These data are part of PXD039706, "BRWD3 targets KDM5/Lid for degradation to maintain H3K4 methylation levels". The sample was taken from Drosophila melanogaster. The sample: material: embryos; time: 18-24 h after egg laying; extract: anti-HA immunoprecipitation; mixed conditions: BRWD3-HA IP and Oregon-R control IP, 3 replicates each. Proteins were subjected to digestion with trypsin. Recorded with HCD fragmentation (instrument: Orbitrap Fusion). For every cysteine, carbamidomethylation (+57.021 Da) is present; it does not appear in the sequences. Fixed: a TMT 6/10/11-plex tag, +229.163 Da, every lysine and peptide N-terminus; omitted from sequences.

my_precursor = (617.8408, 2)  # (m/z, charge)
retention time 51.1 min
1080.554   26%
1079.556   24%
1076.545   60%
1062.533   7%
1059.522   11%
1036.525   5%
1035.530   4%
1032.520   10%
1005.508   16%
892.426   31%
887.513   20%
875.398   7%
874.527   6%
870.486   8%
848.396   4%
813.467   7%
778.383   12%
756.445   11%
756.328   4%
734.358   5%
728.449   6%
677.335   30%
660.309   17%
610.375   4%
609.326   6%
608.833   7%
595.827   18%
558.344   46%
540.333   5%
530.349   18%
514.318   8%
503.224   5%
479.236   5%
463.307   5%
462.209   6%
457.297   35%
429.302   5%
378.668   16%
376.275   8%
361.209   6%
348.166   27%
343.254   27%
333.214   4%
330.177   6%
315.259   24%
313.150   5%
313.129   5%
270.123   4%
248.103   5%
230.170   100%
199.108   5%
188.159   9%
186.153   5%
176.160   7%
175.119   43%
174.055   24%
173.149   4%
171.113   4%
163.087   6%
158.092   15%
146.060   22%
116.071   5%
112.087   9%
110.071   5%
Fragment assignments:
175.119  y1
479.236  y4
677.335  y6
778.383  y7
892.426  y8
343.254  b1
457.297  b2
558.344  b3
756.445  b5
813.467  b6
870.486  b7
158.092  y1-NH3
348.166  y2-NH3
462.209  y4-NH3
660.309  y6-NH3
875.398  y8-NH3
540.333  b3-H2O
315.259  a1
429.302  a2
530.349  a3
728.449  a5
608.833  parent-H2O^2
609.326  parent-NH3^2
171.113  int. TP-CO
199.108  int. TP
248.103  int. GW[Trp->Kynurenin]
313.150  int. NTP
503.224  int. PTGGW[Trp->Kynurenin]
112.087  R-NH3 immonium
230.170  whole tag
ID: LNTPTGGW[Trp->Kynurenin]R
Probability correct: 0.90
Mods: oxidation to kynurenine on W8
Molecular formula: C51[13C]4H88N15[15N]O16
Calculated mass: 1233.6669 Da
Error: +0.1 ppm
Intensity explained: 59%
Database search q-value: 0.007
Protein match: Large ribosomal subunit protein uL30 (RpL7, P32100)
Species: Drosophila melanogaster
Observed mass: 1233.667 Da